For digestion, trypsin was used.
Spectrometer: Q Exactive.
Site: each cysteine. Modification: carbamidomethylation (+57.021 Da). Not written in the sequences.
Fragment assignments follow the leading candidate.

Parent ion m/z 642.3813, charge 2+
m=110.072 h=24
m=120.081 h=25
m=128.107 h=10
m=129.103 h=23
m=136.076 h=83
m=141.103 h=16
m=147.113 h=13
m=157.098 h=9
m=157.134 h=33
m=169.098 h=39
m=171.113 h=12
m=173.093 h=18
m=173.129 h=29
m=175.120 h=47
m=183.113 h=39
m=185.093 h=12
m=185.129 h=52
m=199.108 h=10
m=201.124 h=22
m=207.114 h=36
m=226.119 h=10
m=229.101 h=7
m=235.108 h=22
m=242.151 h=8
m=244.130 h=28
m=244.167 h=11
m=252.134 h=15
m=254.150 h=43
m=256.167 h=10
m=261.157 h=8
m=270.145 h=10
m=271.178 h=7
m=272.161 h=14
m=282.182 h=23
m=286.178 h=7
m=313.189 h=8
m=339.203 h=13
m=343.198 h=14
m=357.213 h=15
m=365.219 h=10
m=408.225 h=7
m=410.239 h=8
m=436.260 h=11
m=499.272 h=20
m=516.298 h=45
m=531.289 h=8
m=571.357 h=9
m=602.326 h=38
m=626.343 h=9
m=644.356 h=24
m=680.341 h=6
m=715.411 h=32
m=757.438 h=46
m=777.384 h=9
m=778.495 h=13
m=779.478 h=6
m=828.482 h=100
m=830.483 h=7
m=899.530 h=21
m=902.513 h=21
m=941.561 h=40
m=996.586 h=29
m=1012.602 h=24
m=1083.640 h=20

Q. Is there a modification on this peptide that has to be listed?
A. Negative.

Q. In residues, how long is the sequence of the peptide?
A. Residue count: 12.

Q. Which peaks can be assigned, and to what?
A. 175.120 [y1]; 516.298 [y4]; 644.356 [y5]; 757.438 [y6]; 828.482 [y7]; 941.561 [y8]; 1012.602 [y9]; 1083.640 [y10]; 201.124 [b2]; 272.161 [b3]; 343.198 [b4]; 271.178 [y2-NH3]; 499.272 [y4-NH3]; 183.113 [b2-H2O]; 254.150 [b3-H2O]; 173.129 [a2]; 244.167 [a3]; 226.119 [internal TAA-H2O]; 244.130 [internal TAA]; 256.167 [internal AAL]; 313.189 [internal ALQ]; 339.203 [internal LQP]; 357.213 [internal TAAL]; 410.239 [internal ALQP]

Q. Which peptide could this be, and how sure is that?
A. VTAALALQPMIR
Reliability: 0.99